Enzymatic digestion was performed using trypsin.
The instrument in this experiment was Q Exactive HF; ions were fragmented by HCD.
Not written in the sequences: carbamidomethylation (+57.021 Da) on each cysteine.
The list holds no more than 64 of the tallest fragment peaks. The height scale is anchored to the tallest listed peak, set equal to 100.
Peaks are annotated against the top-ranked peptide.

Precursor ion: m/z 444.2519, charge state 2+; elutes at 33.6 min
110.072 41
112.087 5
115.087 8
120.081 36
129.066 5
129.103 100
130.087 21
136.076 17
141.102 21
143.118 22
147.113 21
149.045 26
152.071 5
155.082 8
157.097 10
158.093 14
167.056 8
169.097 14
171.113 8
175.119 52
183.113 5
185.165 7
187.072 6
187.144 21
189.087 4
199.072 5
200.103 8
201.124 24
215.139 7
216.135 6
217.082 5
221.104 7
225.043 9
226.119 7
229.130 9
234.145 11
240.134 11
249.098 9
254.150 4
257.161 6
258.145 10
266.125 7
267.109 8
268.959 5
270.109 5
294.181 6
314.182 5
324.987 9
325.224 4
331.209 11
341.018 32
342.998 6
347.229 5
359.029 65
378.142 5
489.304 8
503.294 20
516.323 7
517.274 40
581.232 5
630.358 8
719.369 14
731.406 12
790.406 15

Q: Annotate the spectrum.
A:
  175.12 y1 +R
  331.21 y3 +GV
  517.27 y5 +GE
  630.36 y6 +I
  731.41 y7 +T
  157.10 b2 +GV
  258.15 b3 +T
  158.09 y1-NH3
  257.16 y2-NH3
  314.18 y3-NH3
  240.13 b3-H2O
  129.10 a2
  112.09 imm(R-NH3)

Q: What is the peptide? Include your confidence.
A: GVTIGEGVR (confidence 99%)

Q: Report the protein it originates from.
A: Mannose-1-phosphate guanylyltransferase regulatory subunit alpha (Gmppa, Q922H4), residues 310 to 318.

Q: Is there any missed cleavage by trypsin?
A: Zero missed sites.

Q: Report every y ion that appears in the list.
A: y1, y3, y5, y6 and y7.

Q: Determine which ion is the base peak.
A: Ion a2 is the peak at m/z 129.103: the first 2 residues (GV), charge 1+, minus CO.